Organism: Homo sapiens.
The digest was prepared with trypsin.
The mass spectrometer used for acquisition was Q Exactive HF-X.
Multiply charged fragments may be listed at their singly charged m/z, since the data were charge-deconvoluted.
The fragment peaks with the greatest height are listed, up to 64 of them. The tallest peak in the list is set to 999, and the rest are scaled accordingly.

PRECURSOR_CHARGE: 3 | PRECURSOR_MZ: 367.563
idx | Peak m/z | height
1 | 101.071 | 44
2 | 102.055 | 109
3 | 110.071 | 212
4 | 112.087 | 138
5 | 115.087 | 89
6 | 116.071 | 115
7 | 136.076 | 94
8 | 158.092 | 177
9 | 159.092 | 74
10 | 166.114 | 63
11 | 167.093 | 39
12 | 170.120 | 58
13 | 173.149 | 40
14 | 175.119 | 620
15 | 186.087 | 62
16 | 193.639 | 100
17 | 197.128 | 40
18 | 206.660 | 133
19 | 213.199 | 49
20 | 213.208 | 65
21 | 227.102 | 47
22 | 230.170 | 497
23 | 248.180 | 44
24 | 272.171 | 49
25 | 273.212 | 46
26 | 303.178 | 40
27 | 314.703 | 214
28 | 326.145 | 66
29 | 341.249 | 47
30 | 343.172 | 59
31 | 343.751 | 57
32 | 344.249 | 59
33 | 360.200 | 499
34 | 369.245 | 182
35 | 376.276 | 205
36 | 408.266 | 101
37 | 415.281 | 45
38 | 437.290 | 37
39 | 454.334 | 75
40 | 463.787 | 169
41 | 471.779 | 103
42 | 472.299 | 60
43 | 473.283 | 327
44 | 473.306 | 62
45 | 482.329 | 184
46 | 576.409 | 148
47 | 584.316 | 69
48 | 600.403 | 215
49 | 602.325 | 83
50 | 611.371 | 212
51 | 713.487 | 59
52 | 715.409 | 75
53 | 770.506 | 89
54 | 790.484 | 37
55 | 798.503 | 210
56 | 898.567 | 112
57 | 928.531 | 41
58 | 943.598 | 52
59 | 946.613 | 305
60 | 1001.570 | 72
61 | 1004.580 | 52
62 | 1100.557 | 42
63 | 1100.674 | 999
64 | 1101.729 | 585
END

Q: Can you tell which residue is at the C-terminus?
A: Arginine (R)

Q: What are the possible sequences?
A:
1. [TMT6plex]-RLELGQR: 99%

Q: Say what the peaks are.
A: 101.071 (imm(Q)); 102.055 (imm(E)); 112.087 (imm(R-NH3)); 158.092 (y_1-NH3); 175.119 (y_1); 193.639 (b_1++); 230.170 (intact tag); 303.178 (y_2); 314.703 (b_3++); 343.172 (y_3-NH3); 360.200 (y_3); 463.787 (b_6++); 473.283 (y_4); 482.329 (b_2-NH3); 584.316 (y_5-H2O); 600.403 (a_3); 602.325 (y_5); 611.371 (b_3-NH3); 715.409 (y_6); 770.506 (a_5); 798.503 (b_5); 1100.674 (precursor)

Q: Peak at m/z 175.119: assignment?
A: The peak at m/z 175.119 is the ion y_1, which here means the last residue (R), charge 1+.

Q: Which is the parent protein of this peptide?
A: E3 ubiquitin-protein ligase LRSAM1 (LRSAM1, Q6UWE0), residues 273 to 279.

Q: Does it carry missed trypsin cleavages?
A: The missed-cleavage count is 1, with no cut after R1.

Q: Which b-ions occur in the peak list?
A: b1, b3, b5 and b6.